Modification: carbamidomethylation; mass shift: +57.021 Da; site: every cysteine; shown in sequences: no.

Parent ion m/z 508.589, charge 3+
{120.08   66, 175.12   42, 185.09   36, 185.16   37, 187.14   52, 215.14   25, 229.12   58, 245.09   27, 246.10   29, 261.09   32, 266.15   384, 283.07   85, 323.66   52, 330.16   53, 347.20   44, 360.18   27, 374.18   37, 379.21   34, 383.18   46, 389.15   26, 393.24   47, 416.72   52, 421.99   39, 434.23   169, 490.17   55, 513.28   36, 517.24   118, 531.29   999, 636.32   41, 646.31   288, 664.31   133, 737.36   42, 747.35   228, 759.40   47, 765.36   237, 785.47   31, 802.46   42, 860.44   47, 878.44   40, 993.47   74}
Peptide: KDCIFTIDPSTAR
Match probability: 99%
Next best: none in contention
Formula: C65H106N18O22S | Calculated monoisotopic mass: 1522.7450 Da | Matched intensity: 86% | Bonds covered: 8 of 12 | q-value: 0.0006 | Residues whose order the peaks leave open: K1-I4, T11-A12
Marked peaks: 175.12 (y1); 347.20 (y3); 434.23 (y4); 531.29 (y5); 266.15 (y5^2); 646.31 (y6); 323.66 (y6^2); 759.40 (y7); 860.44 (y8); 517.24 (b4); 664.31 (b5); 765.36 (b6); 383.18 (b6^2); 878.44 (b7); 993.47 (b8); 513.28 (y5-H2O); 747.35 (b6-H2O); 374.18 (b6-H2O^2); 636.32 (a5); 737.36 (a6); 185.09 (internal-PS); 187.14 (internal-TI-CO); 215.14 (internal-TI); 229.12 (internal-ID); 330.16 (internal-TID); 389.15 (internal-DCI); 120.08 (F immonium)

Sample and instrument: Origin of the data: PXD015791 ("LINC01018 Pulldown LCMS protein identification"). Sample organism: Homo sapiens. Sample details: strain: humanized TK-NOG mouse; material: liver tissue lysate; treatment: LINC01018 RNA pull-down; extract: biotin-RNA pull-down eluate. Enzyme: trypsin. Peptides were fragmented with HCD and the spectra were recorded on Orbitrap Fusion Lumos.